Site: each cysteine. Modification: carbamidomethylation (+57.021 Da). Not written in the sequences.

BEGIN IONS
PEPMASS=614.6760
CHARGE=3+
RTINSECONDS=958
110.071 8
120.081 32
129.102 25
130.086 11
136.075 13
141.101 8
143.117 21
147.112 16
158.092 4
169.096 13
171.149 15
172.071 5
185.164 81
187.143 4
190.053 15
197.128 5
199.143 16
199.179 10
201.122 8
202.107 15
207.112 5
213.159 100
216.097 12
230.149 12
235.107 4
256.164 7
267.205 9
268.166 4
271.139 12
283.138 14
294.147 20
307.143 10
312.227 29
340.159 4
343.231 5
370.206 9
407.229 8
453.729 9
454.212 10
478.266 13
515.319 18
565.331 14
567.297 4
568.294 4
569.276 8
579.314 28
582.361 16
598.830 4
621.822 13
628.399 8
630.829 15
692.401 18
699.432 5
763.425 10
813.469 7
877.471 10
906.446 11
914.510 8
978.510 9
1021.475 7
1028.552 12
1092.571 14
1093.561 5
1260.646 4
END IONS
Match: VLVVGNPANTNALTALM(ox)K
Confidence: 99%
Mods: oxidation on M17 | Chemical formula: C80H140N22O25S | Bond coverage: 13 of 17 | Protein match: Probable malate dehydrogenase 1 (mdhA, Q54GE6) | Protein positions: 183-200 | Organism: Dictyostelium discoideum | Order taken from the database: V1-L2, V4-N6, P7-A8
Peak annotations: 213.159 is b2, 185.164 is a2, 312.227 is b3, 579.314 is y5, 129.102 is y1-H2O, 294.147 is y2, 692.401 is y6, 515.319 is y5-CH4SO, 582.361 is b6, 147.112 is y1, 199.143 is internal-VV, 171.149 is internal-VV-CO, 630.829 is y12^2+, 1092.571 is y10, 565.331 is b6-NH3, 283.138 is internal-NPA, 478.266 is y4, 169.096 is internal-PA, 621.822 is y12-H2O^2+, 216.097 is internal-NT, 230.149 is y2-CH4SO, 271.139 is internal-VGN, 130.086 is y1-NH3, 877.471 is y8, 763.425 is y7, 978.510 is y9, 370.206 is internal-VVGN, 141.101 is internal-PA-CO, 628.399 is y6-CH4SO, 407.229 is y3, 256.164 is internal-VVG, 172.071 is internal-GN, 699.432 is y7-CH4SO, 343.231 is y3-CH4SO, 340.159 is internal-GNPA, 598.830 is y12-CH4SO^2+, 1260.646 is y12

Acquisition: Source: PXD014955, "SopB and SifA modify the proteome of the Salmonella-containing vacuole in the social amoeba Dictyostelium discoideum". The study covers Dictyostelium discoideum and Salmonella enterica subsp. enterica serovar Typhimurium str. 14028S. Conditions of this sample: fraction: gel slice 7. Proteins were subjected to digestion with trypsin. These are HCD spectra acquired on Q Exactive.